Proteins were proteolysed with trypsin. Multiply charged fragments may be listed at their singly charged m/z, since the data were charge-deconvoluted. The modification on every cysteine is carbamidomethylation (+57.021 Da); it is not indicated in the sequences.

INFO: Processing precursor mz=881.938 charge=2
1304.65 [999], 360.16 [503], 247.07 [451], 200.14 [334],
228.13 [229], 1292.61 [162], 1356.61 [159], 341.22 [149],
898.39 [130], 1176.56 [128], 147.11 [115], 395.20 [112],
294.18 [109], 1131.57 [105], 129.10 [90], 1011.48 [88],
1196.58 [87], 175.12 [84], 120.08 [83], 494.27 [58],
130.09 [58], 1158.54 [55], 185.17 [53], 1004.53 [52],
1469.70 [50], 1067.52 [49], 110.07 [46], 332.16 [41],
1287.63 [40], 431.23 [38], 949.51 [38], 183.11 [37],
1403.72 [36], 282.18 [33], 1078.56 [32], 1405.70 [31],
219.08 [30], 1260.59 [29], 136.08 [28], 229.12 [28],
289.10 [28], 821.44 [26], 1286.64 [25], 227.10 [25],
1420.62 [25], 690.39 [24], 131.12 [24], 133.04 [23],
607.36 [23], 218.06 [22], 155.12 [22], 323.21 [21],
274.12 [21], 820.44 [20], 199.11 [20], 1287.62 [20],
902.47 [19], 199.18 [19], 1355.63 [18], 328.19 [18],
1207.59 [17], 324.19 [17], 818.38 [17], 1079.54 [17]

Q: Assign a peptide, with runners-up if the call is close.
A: MDLVPEEQREEIFK
How sure: confident, 99%

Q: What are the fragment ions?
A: {"y10": 1304.65, "b3": 360.16, "b2": 247.07, "b11": 1356.61, "y1": 147.11, "y2": 294.18, "y1-H2O": 129.10, "imm(F)": 120.08, "y1-NH3": 130.09, "b12": 1469.70, "a3": 332.16, "y7": 949.51, "y11": 1403.72, "y8": 1078.56, "a2": 219.08, "internal DL": 229.12, "y10-H2O": 1286.64, "internal PE": 227.10, "internal PE-CO": 199.11, "y10-NH3": 1287.62, "internal DLV": 328.19, "y9": 1207.59}